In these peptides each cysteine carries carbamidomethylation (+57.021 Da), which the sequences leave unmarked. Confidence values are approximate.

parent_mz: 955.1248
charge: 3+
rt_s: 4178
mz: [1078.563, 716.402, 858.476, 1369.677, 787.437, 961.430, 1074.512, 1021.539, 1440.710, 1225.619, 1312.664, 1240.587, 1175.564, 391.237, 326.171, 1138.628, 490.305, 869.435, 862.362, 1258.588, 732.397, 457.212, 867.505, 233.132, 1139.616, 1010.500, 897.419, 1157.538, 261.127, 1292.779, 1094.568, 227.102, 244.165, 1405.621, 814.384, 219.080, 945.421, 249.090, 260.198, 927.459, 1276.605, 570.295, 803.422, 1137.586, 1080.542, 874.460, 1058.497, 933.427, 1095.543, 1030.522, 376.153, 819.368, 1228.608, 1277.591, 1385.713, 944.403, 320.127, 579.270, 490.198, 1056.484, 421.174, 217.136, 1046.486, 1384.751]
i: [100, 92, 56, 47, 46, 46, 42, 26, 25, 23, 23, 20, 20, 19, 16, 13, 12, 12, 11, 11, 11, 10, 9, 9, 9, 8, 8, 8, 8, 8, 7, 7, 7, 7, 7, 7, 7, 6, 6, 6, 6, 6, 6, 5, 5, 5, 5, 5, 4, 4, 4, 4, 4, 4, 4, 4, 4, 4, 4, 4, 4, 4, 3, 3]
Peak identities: internal-M(+15.99)A (219.080), internal-PE (227.102), a2 (233.132), internal-TM(+15.99) (249.090), y2 (260.198), b2 (261.127), internal-TM(+15.99)A (320.127), internal-PEV (326.171), b3 (376.153), y3 (391.237), internal-TTM(+15.99)A (421.174), internal-PEVM (457.212), b4 (490.198), y4 (490.305), internal-PEVML (570.295), y6 (716.402), y7 (787.437), y8 (858.476), b7 (862.362), b8-NH3 (944.403), b8 (961.430), y9 (1021.539), b9 (1074.512), y10 (1078.563), b10-H2O (1157.538), b10 (1175.564), y11 (1225.619), b11-H2O (1258.588), b11 (1276.605), y12 (1312.664), y13 (1369.677), b12-H2O (1405.621), y14 (1440.710)
Potential peptides:
- M(+15.99)LDNKDEVLTTM(+15.99)AGSFGYAAPEVMLK: 99%
Elemental formula: C124H199N29O42S3 | Calculated mass: 2862.3490 Da | Bonds covered: 20 of 25 | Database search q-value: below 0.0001 | Source protein: calcium/calmodulin-dependent protein kinase (SMACR_04619, A0A8S9A796) | Protein positions: 169-194 | Organism: Sordaria macrospora | Measured neutral mass: 2862.353 Da

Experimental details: Sample source (organism): Sordaria macrospora. Experimental condition: strain: R19027 (wild type); genotype: wild type; genome: PRJNA391581; material: mycelium; time: 7 days; medium: BMM liquid medium; method: trypsin digestion, pH 8. Protein cleavage by trypsin.